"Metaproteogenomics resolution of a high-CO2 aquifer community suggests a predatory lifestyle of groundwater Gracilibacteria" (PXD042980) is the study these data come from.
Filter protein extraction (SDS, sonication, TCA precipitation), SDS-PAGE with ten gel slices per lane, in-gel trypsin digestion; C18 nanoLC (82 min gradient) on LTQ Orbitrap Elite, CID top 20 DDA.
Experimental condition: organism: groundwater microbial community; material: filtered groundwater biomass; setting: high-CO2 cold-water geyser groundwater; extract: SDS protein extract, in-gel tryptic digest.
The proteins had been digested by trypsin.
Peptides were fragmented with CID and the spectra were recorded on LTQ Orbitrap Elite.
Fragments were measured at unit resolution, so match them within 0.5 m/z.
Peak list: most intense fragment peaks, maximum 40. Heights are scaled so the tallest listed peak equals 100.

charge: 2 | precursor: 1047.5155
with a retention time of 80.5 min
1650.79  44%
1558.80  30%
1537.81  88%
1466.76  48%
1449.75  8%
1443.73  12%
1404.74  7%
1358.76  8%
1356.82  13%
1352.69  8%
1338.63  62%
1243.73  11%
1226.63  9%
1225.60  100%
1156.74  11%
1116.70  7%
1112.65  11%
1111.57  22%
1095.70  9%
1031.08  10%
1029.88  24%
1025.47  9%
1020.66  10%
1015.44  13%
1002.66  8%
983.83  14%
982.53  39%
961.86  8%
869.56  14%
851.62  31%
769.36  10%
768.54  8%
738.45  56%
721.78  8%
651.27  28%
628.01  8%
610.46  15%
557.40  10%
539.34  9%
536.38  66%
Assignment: TVGWIAQLNEMISDPEYK (99%)
Molecular formula: C94H144N22O30S
Monoisotopic mass: 2093.0139 Da
Error: +1.2 ppm
Explained intensity: 81%
Bond coverage: 11 of 17
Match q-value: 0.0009
Neutral mass: 2093.016 Da
Residues the ladder does not order: T1-W4, P15-K18
Ion assignments: 536.38 = y4; 651.27 = y5 +D; 982.53 = y8 +MIS; 1111.57 = y9 +E; 1225.60 = y10 +N; 1338.63 = y11 +L; 1466.76 = y12 +Q; 1537.81 = y13 +A; 769.36 = y13++; 1650.79 = y14 +I; 557.40 = b5; 869.56 = b8 +AQL; 1112.65 = b10 +NE; 1243.73 = b11 +M; 1356.82 = b12 +I; 1443.73 = b13 +S; 1558.80 = b14 +D; 1449.75 = y12-NH3; 539.34 = b5-H2O; 610.46 = b6-H2O; 1095.70 = b10-NH3; 738.45 = y6 or b7-H2O; 851.62 = y7 or b8-H2O